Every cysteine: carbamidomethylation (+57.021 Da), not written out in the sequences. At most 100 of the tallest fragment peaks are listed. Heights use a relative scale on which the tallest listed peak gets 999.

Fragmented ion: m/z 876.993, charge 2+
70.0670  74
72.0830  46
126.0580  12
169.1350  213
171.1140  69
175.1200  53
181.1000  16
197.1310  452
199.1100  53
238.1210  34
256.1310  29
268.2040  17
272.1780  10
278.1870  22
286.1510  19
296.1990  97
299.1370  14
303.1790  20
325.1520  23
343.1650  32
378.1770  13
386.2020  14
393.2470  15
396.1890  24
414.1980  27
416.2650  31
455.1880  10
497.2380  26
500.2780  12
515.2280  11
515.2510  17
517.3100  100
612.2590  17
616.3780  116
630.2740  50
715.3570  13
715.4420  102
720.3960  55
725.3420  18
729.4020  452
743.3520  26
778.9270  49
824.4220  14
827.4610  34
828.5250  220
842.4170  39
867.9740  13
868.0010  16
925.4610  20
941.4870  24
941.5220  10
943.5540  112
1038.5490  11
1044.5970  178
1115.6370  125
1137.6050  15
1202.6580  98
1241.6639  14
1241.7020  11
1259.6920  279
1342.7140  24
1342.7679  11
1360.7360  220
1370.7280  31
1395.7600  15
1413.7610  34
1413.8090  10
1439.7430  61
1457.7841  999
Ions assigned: 175.1200 -> y1 +R, 303.1790 -> y2 +Q, 416.2650 -> y3 +L, 517.3100 -> y4 +T, 616.3780 -> y5 +V, 715.4420 -> y6 +V, 828.5250 -> y7 +L, 943.5540 -> y8 +D, 1044.5970 -> y9 +T, 1115.6370 -> y10 +A, 1202.6580 -> y11 +S, 1259.6920 -> y12 +G, 1360.7360 -> y13 +T, 1457.7841 -> y14 +P, 729.4020 -> y14++, 778.9270 -> y15++ +V, 827.4610 -> y16++ +P, 197.1310 -> b2 +VP, 296.1990 -> b3 +V, 393.2470 -> b4 +P, 925.4610 -> b10, 1038.5490 -> b11 +L, 1137.6050 -> b12 +V, 286.1510 -> y2-NH3, 500.2780 -> y4-NH3, 1241.7020 -> y12-H2O, 1342.7140 -> y13-H2O, 720.3960 -> y14-H2O++, 278.1870 -> b3-H2O, 169.1350 -> a2, 268.2040 -> a3, 868.0010 -> p-H2O++, 256.1310 -> internal PTG, 414.1980 -> internal PTGSA, 70.0670 -> P immonium, 72.0830 -> V immonium
Plausible peptides:
* VPVPTGSATDLVVTLQR, 0.99
Modifications: none
Theoretical neutral mass: 1751.9781 Da
Share of listed intensity explained: 85%
Bond coverage: 16 of 16
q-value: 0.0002
Observed mass: 1751.971 Da

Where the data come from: organism=Streptomyces globisporus. Conditions of this sample: material: mycelium; setting: rhizosphere isolate of wild medicinal plants; medium: ISP-4 broth; time: 3 days growth; extract: intracellular proteins, tryptic digest. Protein digestion was performed with trypsin. What were the spectra measured on? TripleTOF 5600.